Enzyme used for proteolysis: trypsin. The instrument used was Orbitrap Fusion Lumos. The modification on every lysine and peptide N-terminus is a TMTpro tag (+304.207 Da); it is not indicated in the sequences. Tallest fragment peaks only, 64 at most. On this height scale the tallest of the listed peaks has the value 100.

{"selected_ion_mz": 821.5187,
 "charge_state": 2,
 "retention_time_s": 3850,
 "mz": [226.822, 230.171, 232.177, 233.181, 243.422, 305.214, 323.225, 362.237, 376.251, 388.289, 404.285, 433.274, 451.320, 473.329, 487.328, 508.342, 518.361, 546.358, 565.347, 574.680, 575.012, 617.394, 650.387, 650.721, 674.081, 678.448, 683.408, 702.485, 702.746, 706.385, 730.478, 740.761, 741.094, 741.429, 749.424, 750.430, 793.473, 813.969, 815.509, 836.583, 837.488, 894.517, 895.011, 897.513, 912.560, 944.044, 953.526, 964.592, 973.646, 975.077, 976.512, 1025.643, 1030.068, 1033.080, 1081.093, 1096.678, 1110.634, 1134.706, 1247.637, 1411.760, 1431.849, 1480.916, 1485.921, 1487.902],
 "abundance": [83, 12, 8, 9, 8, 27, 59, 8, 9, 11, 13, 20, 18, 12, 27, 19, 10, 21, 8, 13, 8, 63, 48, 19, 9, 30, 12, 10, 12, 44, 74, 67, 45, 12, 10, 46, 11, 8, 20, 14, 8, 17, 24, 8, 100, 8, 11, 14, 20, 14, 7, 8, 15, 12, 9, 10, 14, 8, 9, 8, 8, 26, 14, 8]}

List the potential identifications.
GAIALPHGLGK
Chance of being right: 99%

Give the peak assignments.
305.214 (intact tag), 362.237 (b1), 433.274 (b2), 451.320 (y1), 508.342 (y2), 518.361 (a3), 546.358 (b3), 617.394 (b4), 678.448 (y4), 702.485 (a5), 730.478 (b5), 815.509 (y5), 912.560 (y6), 964.592 (b7), 1025.643 (y7), 1096.678 (y8), 1134.706 (b9)

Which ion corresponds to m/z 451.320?
You are looking at y1 at m/z 451.320, which corresponds to the last residue (K), charge 1+.

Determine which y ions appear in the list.
y1, y2, y4, y5, y6, y7 and y8.

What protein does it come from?
Large ribosomal subunit protein uL1 (rplA, Q6MJ04), residues 59 to 69.